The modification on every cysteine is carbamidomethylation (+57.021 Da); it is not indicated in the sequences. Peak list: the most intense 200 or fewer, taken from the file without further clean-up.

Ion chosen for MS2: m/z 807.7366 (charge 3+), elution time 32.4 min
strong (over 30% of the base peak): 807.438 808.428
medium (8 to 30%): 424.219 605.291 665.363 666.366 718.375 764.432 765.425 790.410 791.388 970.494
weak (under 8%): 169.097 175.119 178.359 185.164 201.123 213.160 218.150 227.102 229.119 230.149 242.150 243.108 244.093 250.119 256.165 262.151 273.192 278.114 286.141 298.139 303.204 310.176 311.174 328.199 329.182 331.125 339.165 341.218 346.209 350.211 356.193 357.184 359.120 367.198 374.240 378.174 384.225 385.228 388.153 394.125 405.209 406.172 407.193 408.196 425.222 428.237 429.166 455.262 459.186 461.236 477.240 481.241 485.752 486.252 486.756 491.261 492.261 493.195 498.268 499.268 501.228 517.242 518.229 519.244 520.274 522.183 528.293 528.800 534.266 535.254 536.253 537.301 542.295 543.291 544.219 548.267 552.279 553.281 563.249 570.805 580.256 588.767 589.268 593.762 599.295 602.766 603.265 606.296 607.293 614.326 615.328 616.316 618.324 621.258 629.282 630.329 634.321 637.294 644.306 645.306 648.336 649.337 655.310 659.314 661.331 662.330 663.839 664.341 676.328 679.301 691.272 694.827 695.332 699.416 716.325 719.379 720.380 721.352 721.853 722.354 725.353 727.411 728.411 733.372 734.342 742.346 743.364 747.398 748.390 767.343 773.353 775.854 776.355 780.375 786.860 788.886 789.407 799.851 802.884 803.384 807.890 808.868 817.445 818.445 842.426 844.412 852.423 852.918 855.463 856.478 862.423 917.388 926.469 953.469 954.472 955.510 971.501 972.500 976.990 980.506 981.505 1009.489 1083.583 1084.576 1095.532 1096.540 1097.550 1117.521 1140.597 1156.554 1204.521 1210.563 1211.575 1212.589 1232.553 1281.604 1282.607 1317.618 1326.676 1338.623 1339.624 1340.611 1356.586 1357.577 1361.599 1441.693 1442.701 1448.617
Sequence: KREEALQDLGADDYVIGSDQAK (0.99)
Formula: C102H165N29O39
Monoisotopic mass: 2420.1819 Da
Mass error: +2.5 ppm
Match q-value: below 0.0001
Neutral mass: 2420.188 Da
Residues the ladder does not order: K1-E4, A21-K22
Annotation:
y2-NH3: 201.123
y2: 218.150
int(LGA): 242.150
int(GAD): 244.093
int(DLG): 286.141
y3-H2O: 328.199
y3-NH3: 329.182
int(SDQ): 331.125
y3: 346.209
int(GADD): 359.120
int(DDY): 394.125
b7^2+: 428.237
y4: 461.236
b8-NH3^2+: 477.240
b8^2+: 485.752
b8^2+ isotope: 486.252
b8^2+ 2nd isotope: 486.756
int(DDYV): 493.195
b9^2+: 542.295
b4: 543.291
y5: 548.267
b10^2+: 570.805
y6: 605.291
y6 isotope: 606.296
b5: 614.326
b5 isotope: 615.328
b12^2+: 663.839
b12^2+ isotope: 664.341
a6: 699.416
y7: 718.375
y7 isotope: 719.379
y7 2nd isotope: 720.380
b13^2+: 721.352
b13^2+ isotope: 721.853
b13^2+ 2nd isotope: 722.354
b6: 727.411
b6 isotope: 728.411
b14^2+: 802.884
b14^2+ isotope: 803.384
y8: 817.445
y8 isotope: 818.445
b15^2+: 852.423
b15^2+ isotope: 852.918
b7: 855.463
b8-NH3: 953.469
b8-NH3 isotope: 954.472
b8: 970.494
b8 isotope: 971.501
b8 2nd isotope: 972.500
y9: 980.506
y9 isotope: 981.505
b9: 1083.583
y10: 1095.532
y10 isotope: 1096.540
y10 2nd isotope: 1097.550
b10: 1140.597
y11: 1210.563
y11 isotope: 1211.575
y12: 1281.604
y12 isotope: 1282.607
b12: 1326.676
y13: 1338.623
y13 isotope: 1339.624
b13: 1441.693
b13 isotope: 1442.701

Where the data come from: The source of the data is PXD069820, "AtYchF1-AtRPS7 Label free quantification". The sample originates from Arabidopsis thaliana. The sample: material: whole seedlings; time: 11 days old. Digestion was done with trypsin. MS2 spectra: HCD, acquired on Orbitrap Fusion Lumos.